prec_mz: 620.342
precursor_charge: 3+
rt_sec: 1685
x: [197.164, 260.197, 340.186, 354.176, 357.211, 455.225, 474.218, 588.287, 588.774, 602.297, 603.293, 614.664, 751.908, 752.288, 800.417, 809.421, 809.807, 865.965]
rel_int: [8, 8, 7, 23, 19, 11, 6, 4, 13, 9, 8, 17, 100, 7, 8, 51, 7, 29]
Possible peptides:
  KLDPAYQVDRGNK(+114.04)IK, 90%
Formula: C81H135N25O25
Calculated monoisotopic mass: 1858.0061 Da
Matched intensity: 71%
From protein: Myosin-binding protein C, fast-type (Mybpc2, Q5XKE0)
Neutral mass: 1858.004 Da
Residues whose order the peaks leave open: P4-K13, I14-K15
Matched peaks: y2 at 260.197, b3-NH3 at 340.186, b3 at 357.211, parent-NH3(3+) at 614.664, y12(2+) at 751.908, b13(2+) at 800.417, y13(2+) at 809.421, y14(2+) at 865.965

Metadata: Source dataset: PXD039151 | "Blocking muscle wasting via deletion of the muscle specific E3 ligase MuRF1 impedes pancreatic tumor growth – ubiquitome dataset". The origin of the sample is Mus musculus. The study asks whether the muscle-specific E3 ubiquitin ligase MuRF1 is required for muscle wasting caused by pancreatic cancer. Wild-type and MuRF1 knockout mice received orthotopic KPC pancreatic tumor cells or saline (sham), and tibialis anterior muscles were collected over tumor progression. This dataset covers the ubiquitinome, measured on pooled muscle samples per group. Sample conditions: material: tibialis anterior muscle (pooled); extract: diGly (K-ε-GG) ubiquitin remnant peptide enrichment. Digestion: trypsin. Fragmentation: HCD; instrument: Orbitrap Fusion Lumos.